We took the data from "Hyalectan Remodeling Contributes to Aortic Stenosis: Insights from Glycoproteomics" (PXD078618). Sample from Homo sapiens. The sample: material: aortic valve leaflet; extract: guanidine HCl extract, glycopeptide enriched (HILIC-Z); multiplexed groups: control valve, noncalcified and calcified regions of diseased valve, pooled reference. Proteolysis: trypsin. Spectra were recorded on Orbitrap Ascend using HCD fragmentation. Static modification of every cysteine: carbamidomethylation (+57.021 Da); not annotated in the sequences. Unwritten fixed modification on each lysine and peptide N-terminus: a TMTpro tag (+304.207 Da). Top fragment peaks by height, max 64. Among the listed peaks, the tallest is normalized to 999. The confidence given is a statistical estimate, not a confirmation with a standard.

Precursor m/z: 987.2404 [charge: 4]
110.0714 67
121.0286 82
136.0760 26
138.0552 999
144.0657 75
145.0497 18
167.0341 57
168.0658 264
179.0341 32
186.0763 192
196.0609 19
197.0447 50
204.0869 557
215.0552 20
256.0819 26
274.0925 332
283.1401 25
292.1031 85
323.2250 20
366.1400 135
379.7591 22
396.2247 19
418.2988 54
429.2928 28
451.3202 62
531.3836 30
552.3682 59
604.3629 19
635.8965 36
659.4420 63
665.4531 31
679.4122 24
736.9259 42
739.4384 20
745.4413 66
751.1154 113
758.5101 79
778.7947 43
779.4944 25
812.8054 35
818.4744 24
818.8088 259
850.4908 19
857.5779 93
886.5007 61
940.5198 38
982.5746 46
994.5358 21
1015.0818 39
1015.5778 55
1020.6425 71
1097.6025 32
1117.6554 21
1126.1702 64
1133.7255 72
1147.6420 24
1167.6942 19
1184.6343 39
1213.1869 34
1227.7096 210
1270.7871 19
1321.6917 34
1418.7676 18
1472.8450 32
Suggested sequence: unidentified
Precursor neutral mass: 3944.932 Da